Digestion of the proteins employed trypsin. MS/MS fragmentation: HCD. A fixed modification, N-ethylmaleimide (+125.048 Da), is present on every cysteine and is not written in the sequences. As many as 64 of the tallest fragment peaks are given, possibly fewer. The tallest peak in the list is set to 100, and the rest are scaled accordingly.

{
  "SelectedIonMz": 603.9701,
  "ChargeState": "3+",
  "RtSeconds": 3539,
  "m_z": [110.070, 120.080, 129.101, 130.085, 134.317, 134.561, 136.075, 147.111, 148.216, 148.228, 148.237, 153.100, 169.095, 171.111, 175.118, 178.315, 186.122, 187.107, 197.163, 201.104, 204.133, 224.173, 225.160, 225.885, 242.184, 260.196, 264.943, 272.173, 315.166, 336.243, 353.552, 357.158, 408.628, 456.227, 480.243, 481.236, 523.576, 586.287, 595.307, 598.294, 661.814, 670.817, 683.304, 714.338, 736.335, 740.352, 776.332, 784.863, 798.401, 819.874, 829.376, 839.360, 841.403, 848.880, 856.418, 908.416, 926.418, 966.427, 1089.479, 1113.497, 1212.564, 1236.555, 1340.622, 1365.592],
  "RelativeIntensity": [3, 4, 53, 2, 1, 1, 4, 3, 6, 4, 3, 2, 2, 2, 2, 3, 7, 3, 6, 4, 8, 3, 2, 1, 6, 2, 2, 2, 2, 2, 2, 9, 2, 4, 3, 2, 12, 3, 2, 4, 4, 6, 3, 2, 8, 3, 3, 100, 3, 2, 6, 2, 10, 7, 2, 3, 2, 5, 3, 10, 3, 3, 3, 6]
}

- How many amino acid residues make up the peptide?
  Its length is 15 residues.

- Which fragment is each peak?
  y1 +K 147.111, y2 +G 204.133, y4 +FE 480.243, y6 +AY 714.338, y7 +D 829.376, y8 +H 966.427, y9 +F 1113.497, y10 +V 1212.564, y11 +Q 1340.622, y11^2+ 670.817, y12^2+ +M 736.335, y13^2+ +P 784.863, y13^3+ 523.576, y14^2+ +I 841.403, b2 +KI 242.184, y1-H2O 129.101, y1-NH3 130.085, y2-H2O 186.122, y2-NH3 187.107, y3-H2O 315.166, y11-H2O^2+ 661.814, b2-H2O 224.173, b2-NH3 225.160, precursor-NH3^3+ 598.294, int(PMQ) 357.158, int(PMQV) 456.227, int(PMQVFH) 740.352, imm. H 110.070, imm. F 120.080, imm. Y 136.075

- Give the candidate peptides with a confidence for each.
  KIPMQVFHDAYFEGK
Posterior probability: 0.99
Runners-up: none